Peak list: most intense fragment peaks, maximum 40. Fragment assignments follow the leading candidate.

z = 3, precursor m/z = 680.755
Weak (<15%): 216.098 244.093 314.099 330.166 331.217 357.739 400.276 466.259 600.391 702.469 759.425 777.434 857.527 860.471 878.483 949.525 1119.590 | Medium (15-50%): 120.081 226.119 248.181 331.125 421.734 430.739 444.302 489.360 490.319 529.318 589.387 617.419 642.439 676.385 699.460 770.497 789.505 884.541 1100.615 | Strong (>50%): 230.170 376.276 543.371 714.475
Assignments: y(1) (376.276), y(2) (489.360), y(3) (617.419), y(4) (714.475), y(4)^2 (357.739), b(1) (331.217), b(2) (444.302), b(3) (543.371), b(4) (642.439), b(5) (699.460), b(6) (770.497), b(7) (857.527), b(9) (1100.615), y(3)-NH3 (600.391), internal SQ (216.098), internal PQ (226.119), internal QD (244.093), internal SQD (331.125), intact tag (230.170)
Sequence: [TMT6plex]-TLVVGASQDIIPQLK[TMT6plex], probability 99%
Formula: C87[13C]8H164N20[15N]2O26
Calculated mass: 2039.2396 Da
Matched intensity: 65%
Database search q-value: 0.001
Organism: Homo sapiens
Measured neutral mass: 2039.243 Da

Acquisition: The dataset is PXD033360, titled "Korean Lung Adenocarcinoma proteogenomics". The sample was obtained from Homo sapiens. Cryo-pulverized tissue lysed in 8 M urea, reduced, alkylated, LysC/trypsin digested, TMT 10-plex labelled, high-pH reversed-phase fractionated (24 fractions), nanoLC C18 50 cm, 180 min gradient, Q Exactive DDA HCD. The sample: material: lung tissue; clinical group: never-smoker lung adenocarcinoma without EGFR or ALK alteration; extract: tryptic peptides, high-pH reversed-phase fraction, global proteome; fraction: 19. Protease used: trypsin. Tandem mass spectra were obtained on Q Exactive by means of HCD fragmentation.